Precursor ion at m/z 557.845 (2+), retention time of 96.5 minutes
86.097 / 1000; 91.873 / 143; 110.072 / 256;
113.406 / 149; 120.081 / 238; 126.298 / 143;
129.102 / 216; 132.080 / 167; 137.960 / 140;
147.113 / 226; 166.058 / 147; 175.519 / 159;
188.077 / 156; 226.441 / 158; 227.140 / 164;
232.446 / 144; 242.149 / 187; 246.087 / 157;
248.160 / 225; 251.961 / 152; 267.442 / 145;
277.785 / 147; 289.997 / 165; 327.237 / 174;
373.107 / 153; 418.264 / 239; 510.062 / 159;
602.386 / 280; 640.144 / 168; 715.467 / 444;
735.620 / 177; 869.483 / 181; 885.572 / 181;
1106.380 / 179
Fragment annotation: y(1) +K (147.113), y(2) +T (248.160), y(4) +GL (418.264), y(6) +AL (602.386), y(7) +L (715.467), y(9) +GL (885.572), y(1)-18 (129.102), internal AGL (242.149), immonium L/I (86.097)
Candidate peptides: {"ASAGLLALGLTK": "99%"}
PTMs: none
Theoretical neutral mass: 1113.6758 Da
Share of listed intensity explained: 42%
Backbone bonds with an ion: 6 of 11
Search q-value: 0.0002
Taxon: Sparus aurata
Measured neutral mass: 1113.675 Da

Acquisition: Species sampled: Sparus aurata. Experimental condition: material: liver; trial: overcrowding; time: 54 days. The digestion used trypsin. The measurements were made on Q Exactive.